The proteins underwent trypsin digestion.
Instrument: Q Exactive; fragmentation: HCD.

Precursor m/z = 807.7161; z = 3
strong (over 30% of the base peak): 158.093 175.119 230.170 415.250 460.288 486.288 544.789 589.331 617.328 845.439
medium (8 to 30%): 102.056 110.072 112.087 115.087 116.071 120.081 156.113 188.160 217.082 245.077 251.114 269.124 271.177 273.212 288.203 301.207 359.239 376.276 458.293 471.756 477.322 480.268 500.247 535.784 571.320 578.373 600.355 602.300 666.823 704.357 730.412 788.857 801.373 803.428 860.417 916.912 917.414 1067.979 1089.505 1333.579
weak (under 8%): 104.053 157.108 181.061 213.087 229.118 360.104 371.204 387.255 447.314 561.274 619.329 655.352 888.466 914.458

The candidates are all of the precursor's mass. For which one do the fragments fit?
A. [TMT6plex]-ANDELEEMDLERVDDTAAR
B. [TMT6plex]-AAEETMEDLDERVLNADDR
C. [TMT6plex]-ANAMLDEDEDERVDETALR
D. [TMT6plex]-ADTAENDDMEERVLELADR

Answer: C

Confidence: almost certain, 99%
Matched peaks: 175.119 = y1 | 288.203 = y2 | 359.239 = y3 | 460.288 = y4 | 589.331 = y5 | 704.357 = y6 | 803.428 = y7 | 480.268 = y8++ | 544.789 = y9++ | 602.300 = y10++ | 666.823 = y11++ | 788.857 = y13++ | 301.207 = b1 | 415.250 = b2 | 486.288 = b3 | 617.328 = b4 | 730.412 = b5 | 845.439 = b6 | 1089.505 = b8 | 1333.579 = b10 | 916.912 = b14++ | 157.108 = y1-H2O | 158.093 = y1-NH3 | 271.177 = y2-NH3 | 571.320 = y5-H2O | 471.756 = y8-NH3++ | 535.784 = y9-H2O++ | 273.212 = a1 | 387.255 = a2 | 458.293 = a3 | 217.082 = DE-CO internal | 229.118 = LD internal | 245.077 = DE internal | 360.104 = DED internal | 371.204 = RVD internal | 500.247 = DERV internal | 102.056 = Imm-E | 104.053 = Imm-M | 112.087 = Imm-R-NH3 | 230.170 = whole tag | 917.414 = b14++ isotope